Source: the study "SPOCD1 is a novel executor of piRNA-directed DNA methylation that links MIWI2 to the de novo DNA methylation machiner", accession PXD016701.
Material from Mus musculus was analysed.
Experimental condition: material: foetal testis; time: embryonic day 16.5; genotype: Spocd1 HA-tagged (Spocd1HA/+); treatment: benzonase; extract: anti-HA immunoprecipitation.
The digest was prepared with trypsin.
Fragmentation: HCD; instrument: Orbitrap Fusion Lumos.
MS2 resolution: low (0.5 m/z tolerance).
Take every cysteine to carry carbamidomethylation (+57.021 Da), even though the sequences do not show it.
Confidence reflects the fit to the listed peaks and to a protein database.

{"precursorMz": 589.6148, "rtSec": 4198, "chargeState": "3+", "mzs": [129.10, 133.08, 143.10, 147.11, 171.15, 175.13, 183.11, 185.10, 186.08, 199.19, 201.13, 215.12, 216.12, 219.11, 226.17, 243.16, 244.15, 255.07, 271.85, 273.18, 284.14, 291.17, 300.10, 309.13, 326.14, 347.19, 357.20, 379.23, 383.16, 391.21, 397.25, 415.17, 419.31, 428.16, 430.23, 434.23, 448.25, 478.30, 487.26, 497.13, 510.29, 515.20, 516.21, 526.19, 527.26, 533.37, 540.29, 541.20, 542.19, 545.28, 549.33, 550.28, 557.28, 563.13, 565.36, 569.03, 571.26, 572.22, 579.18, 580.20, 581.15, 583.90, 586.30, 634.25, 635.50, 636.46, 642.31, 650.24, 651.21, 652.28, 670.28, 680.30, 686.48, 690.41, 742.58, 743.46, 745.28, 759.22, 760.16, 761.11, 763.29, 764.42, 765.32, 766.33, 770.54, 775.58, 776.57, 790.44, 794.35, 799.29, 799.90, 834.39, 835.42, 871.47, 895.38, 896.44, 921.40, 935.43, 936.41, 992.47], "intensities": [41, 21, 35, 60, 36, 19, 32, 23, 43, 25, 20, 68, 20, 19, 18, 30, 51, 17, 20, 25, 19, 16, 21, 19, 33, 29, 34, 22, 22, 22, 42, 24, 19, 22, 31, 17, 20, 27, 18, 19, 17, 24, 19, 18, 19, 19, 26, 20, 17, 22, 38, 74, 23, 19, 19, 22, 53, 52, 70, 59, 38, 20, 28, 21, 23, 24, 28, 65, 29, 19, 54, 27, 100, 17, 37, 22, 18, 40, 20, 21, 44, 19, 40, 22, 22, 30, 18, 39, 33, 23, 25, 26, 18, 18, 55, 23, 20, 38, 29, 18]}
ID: NKNNACGITNMASFPK
Confidence: 99%
Could also be: none found
Mods: only the fixed ones | Chemical formula: C73H119N23O24S2 | Explained intensity: 25% | Backbone bonds with an ion: 13 of 15 | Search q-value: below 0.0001
Fragment matches: 147.11 is y1 | 244.15 is y2 | 391.21 is y3 | 478.30 is y4 | 549.33 is y5 | 680.30 is y6 | 794.35 is y7 | 895.38 is y8 | 448.25 is y8^2 | 533.37 is y10^2 | 763.29 is y14^2 | 243.16 is b2 | 357.20 is b3 | 271.85 is b5^2 | 759.22 is b7 | 487.26 is b9^2 | 129.10 is y1-H2O | 215.12 is a2 | 226.17 is y2-H2O or b2-NH3 | 583.90 is precursor-H2O^3 | 760.16 is b7 13C | 896.44 is y8 13C